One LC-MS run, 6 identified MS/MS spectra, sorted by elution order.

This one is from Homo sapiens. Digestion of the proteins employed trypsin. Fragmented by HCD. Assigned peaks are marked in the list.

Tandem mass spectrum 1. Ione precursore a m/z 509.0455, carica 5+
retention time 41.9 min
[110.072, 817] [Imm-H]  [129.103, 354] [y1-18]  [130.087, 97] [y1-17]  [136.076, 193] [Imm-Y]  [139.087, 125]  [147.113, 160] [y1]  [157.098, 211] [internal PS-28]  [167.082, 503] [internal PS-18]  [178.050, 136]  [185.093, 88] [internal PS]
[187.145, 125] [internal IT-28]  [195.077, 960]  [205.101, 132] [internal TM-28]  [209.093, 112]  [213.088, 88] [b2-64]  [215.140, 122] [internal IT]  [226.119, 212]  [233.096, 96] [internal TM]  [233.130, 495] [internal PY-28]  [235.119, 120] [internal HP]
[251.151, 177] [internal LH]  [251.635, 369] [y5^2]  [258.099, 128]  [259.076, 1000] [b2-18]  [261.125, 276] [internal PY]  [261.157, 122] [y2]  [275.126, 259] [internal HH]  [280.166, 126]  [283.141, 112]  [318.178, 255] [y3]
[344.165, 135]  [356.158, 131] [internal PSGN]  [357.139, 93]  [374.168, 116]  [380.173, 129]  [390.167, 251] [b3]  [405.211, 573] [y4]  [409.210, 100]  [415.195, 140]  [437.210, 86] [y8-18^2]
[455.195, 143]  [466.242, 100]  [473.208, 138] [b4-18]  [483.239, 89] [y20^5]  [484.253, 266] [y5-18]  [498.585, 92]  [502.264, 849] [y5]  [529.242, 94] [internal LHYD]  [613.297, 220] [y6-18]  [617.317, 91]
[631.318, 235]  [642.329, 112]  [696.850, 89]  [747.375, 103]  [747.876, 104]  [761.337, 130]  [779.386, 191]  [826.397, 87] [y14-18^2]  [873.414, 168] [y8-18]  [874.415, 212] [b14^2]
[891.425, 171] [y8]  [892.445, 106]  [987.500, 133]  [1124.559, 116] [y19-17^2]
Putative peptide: EM[Oxidation]ITMLHYDLLHHPYEPSGNK (very likely)
Protein match: Cell division cycle 5-like protein (CDC5L, Q99459); Protein's organism: Homo sapiens; Precursor neutral mass: 2540.191 Da; Residues whose order the peaks leave open: M2-I3, T4-H13, Y15-E16

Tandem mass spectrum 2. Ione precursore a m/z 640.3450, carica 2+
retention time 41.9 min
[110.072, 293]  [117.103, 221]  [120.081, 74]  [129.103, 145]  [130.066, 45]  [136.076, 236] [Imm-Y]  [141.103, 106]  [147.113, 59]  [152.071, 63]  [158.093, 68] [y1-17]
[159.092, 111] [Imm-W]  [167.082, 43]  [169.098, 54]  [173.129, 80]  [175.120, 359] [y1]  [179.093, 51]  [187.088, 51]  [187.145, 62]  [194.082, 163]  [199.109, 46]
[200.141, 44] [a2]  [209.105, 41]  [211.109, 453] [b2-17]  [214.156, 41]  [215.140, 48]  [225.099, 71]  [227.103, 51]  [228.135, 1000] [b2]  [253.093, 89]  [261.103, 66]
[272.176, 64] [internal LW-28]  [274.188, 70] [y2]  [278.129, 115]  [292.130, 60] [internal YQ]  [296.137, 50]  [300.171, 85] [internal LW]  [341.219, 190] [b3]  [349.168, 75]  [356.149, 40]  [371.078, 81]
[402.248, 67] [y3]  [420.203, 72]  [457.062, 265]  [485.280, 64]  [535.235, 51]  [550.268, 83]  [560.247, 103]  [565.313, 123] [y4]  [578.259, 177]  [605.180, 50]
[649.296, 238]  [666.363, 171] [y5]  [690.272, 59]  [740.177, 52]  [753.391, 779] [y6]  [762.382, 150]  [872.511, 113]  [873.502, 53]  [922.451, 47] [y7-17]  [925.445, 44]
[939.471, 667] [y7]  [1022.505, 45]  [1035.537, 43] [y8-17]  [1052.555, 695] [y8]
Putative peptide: VQLWSTYQVR (near certain)
Protein match: Histone-arginine methyltransferase METTL23 (METTL23, Q86XA0); Protein's organism: Homo sapiens; Precursor neutral mass: 1278.675 Da; Residues whose order the peaks leave open: V1-Q2

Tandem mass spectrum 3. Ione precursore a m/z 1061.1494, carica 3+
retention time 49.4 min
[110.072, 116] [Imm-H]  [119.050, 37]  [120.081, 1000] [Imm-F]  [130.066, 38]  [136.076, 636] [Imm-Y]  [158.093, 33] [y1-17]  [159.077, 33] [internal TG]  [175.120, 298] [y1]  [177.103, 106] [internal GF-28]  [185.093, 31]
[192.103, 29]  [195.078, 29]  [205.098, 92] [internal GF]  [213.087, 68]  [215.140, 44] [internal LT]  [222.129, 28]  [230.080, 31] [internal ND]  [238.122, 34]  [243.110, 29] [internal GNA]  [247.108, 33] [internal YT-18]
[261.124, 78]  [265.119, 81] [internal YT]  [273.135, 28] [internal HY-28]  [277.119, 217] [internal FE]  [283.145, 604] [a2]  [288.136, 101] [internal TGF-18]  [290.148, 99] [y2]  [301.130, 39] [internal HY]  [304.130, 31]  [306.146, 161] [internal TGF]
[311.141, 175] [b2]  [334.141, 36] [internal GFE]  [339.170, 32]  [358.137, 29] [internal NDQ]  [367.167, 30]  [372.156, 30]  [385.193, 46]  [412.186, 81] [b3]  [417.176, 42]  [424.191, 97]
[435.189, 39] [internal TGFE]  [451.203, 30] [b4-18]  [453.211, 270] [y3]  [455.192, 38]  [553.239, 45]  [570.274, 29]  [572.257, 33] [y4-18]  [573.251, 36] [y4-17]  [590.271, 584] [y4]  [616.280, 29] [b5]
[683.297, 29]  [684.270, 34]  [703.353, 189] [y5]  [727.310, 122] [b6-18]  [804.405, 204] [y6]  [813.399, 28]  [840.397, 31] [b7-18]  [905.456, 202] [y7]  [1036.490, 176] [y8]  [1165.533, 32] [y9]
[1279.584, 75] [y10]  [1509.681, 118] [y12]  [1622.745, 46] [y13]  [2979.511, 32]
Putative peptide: FYTGFEINDQTGNALTENEMTTIHYDR with an M+1 precursor (very likely)
Protein match: RNA helicase aquarius (AQR, O60306); Protein's organism: Homo sapiens; Precursor neutral mass: 3180.426 Da (M+1 peak); Residues whose order the peaks leave open: F1-Y2, G4-F5, E6-A14, T16-E17

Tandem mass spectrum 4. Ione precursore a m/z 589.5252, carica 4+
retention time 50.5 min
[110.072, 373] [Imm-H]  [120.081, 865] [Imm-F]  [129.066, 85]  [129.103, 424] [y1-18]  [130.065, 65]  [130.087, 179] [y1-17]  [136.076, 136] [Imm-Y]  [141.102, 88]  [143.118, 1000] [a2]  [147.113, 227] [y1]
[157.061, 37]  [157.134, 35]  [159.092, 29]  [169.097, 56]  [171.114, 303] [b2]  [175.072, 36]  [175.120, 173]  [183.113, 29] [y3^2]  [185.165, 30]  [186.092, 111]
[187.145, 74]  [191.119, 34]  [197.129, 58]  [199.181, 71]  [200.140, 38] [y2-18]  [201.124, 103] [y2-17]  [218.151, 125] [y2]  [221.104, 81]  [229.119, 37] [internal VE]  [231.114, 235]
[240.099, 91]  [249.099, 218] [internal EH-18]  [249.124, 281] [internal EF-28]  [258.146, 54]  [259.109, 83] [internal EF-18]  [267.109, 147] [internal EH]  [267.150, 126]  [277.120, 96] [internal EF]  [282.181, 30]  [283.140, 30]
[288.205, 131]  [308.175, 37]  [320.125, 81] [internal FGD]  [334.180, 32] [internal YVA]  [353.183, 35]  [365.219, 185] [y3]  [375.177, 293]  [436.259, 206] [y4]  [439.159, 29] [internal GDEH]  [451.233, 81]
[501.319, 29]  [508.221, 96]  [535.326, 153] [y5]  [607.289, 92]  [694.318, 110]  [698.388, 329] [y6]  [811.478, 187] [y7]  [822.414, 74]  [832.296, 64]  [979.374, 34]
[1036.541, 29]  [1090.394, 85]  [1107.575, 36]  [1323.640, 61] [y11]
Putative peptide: AVEFFGDEHMDEHLYVAFAK (very likely)
Protein match: Crooked neck-like protein 1 (CRNKL1, Q9BZJ0); Protein's organism: Homo sapiens; Precursor neutral mass: 2354.072 Da; Residues whose order the peaks leave open: A1-V2, E3-H9, M10-H13

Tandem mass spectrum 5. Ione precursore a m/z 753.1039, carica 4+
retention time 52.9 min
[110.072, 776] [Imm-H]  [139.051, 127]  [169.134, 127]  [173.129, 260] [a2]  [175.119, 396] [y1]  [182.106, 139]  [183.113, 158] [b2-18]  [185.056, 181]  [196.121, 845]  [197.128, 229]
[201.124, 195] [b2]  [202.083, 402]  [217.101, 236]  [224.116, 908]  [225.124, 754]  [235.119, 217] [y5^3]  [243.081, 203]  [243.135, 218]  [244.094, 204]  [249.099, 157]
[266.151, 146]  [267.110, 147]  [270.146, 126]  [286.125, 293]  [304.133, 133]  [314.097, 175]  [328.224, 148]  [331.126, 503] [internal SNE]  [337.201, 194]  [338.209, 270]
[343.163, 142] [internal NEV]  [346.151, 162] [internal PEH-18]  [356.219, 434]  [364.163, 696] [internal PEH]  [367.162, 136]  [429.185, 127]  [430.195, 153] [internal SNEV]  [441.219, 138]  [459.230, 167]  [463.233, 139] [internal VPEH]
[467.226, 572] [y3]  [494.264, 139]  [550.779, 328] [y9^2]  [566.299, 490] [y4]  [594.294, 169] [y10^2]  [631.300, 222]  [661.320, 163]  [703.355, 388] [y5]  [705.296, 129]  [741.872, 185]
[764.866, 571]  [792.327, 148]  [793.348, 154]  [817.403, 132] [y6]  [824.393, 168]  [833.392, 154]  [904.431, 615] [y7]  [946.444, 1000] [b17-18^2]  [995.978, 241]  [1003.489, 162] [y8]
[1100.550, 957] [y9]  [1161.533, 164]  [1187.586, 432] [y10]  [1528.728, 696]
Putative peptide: SLIC[Carbamidomethyl]SISNEVPEHPC[Carbamidomethyl]VSPVSNHVYER (very likely)
Protein match: Pre-mRNA-processing factor 19 (PRPF19, Q9UMS4); Protein's organism: Homo sapiens; Precursor neutral mass: 3008.386 Da; Residues whose order the peaks leave open: S1-L2, I3-V16, Y24-E25

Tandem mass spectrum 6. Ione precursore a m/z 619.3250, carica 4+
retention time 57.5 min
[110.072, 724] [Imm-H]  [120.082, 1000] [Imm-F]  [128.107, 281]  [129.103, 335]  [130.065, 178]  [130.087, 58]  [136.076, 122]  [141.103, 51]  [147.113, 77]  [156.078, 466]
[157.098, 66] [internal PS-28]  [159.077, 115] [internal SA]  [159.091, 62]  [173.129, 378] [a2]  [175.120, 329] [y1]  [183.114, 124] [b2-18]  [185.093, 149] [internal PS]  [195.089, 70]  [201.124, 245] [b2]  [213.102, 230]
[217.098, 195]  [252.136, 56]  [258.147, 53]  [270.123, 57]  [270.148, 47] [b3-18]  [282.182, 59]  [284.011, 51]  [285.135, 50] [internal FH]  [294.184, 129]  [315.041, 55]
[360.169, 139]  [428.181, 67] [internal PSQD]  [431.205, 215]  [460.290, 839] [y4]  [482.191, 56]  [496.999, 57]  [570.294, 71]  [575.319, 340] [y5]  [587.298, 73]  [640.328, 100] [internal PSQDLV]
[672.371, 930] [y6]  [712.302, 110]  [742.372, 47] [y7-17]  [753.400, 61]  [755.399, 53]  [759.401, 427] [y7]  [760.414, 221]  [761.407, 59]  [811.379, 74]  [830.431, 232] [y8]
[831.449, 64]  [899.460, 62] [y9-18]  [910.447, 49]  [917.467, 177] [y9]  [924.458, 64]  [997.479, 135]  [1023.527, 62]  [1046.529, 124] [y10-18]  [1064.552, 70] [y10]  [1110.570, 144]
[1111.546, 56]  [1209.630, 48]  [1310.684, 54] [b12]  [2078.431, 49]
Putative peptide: VTSVVFHPSQDLVFSASPDATIR with an M+1 precursor (very likely)
Protein match: Pre-mRNA-processing factor 19 (PRPF19, Q9UMS4); Protein's organism: Homo sapiens; Precursor neutral mass: 2473.271 Da (M+1 peak); Residues whose order the peaks leave open: V1-T2, S3-L12, A20-I22